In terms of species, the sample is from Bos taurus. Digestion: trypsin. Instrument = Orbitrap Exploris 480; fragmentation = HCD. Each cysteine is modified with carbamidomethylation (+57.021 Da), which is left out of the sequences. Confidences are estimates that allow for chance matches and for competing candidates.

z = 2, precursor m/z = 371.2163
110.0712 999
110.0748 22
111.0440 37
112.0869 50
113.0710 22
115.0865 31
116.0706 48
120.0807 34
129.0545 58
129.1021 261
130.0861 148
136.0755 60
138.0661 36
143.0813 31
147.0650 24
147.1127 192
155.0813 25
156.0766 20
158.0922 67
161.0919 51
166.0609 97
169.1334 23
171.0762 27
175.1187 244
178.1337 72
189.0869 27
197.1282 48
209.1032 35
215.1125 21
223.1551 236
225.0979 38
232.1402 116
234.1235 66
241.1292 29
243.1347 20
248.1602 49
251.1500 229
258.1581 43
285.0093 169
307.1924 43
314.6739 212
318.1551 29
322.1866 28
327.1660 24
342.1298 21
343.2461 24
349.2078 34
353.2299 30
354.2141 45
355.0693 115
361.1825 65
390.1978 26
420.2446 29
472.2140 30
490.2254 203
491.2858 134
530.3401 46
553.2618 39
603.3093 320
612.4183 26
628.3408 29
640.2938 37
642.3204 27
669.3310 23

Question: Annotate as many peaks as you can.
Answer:
- y1, 147.1127
- y2, 248.1602
- y3, 349.2078
- y4, 420.2446
- y5, 491.2858
- y6, 628.3408
- y6++, 314.6739
- b2, 251.1500
- b3, 322.1866
- y1-H2O, 129.1021
- y1-NH3, 130.0861
- a2, 223.1551
- int(AA-CO), 115.0865
- int(AA), 143.0813
- int(HA), 209.1032
- imm H, 110.0712

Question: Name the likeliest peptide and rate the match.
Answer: LHAATTK [99%]

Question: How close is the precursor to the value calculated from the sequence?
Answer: The calculated m/z is 371.2163, so the error is -0.1 ppm.

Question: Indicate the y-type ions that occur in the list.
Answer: y1, y2, y3, y4, y5 and y6.

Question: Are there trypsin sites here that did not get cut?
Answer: No missed sites.